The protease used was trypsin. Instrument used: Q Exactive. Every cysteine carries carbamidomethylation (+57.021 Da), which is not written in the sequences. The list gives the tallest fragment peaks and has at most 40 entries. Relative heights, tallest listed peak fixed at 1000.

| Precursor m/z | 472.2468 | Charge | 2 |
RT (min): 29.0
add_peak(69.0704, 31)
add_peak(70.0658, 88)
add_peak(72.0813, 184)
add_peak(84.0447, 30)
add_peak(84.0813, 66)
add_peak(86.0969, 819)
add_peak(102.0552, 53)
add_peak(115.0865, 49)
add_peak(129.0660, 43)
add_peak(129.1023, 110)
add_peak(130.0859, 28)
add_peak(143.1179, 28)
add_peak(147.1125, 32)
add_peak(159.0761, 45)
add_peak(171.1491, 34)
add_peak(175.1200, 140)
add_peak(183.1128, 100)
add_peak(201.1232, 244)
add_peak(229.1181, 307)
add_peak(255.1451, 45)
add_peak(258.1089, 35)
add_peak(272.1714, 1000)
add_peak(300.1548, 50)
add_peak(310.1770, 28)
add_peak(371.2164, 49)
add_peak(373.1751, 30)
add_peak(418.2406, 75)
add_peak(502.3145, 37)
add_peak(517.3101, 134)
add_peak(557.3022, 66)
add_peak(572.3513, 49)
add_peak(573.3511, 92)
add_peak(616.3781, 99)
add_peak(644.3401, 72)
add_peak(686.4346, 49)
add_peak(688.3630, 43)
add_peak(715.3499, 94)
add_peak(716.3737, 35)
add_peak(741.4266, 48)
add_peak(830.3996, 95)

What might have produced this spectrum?
IDASGLDPR (0.99)

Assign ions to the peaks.
175.1200 y1
272.1714 y2
644.3401 y6
830.3996 y8
229.1181 b2
300.1548 b3
255.1451 y2-17
201.1232 a2
159.0761 int(AS)
70.0658 imm P
86.0969 imm L/I

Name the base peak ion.
The annotation at m/z 272.1714 is y2, which stands for the last 2 residues (PR), charge 1+.

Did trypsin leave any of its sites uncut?
Missed cleavages: none.

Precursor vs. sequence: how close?
Computed m/z 472.2458, giving +2.1 ppm error.

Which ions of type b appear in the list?
b2 and b3.